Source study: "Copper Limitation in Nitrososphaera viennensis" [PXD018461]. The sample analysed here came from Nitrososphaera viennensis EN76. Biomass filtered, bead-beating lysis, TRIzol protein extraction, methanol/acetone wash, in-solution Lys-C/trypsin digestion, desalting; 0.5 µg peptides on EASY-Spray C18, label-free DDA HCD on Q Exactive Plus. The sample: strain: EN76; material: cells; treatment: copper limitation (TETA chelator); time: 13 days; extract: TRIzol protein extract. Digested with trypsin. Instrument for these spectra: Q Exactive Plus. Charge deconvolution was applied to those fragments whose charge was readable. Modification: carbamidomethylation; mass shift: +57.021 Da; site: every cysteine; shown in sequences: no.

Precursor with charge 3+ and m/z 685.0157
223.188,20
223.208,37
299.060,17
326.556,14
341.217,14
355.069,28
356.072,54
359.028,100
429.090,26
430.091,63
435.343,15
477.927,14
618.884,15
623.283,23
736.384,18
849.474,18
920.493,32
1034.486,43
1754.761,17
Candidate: VGLASSFGAEDVAIIDMMVK [high, 90%]
Modifications: none
Calculated mass: 2052.0271 Da
Precursor mass error: -0.9 ppm
Protein match: Adenosine 5'-phosphosulfate reductase (NVIE_012560, A0A060HFV9)
Residues: 37-56
Measured neutral mass: 2052.025 Da
Order taken from the database: V1-A4, S5-D11, D16-K20
Explained peaks:
ion	m/z
b4	341.217
y5	623.283
y6	736.384
y7	849.474
y8	920.493
b11	1034.486